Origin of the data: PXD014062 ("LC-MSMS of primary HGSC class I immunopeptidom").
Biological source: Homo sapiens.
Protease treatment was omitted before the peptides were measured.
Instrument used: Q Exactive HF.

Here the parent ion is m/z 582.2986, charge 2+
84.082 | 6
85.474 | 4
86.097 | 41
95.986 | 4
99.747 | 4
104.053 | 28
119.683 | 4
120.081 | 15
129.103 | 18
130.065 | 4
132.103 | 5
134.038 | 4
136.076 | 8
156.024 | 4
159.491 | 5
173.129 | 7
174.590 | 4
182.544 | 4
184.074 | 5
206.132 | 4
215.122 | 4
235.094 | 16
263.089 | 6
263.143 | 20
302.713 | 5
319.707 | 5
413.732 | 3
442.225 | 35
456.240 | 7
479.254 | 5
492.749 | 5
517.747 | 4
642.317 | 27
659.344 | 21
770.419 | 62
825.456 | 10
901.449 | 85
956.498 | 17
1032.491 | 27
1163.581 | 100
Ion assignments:
84.082 Imm-K-NH3
86.097 Imm-L/I
104.053 Imm-M
132.103 y1+
235.094 int. MM-CO
263.089 int. MM
263.143 y2+
442.225 b7-H2O++
456.240 b4+
642.317 b5+
770.419 b6+
901.449 b7+
1032.491 b8+
Candidate: RPAMWKMML [99%]
PTMs: none
Formula: C52H86N14O10S3
Theoretical neutral mass: 1162.5813 Da
Mass error: +1.1 ppm
Bond coverage: 5 of 8
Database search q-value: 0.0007
Measured neutral mass: 1162.583 Da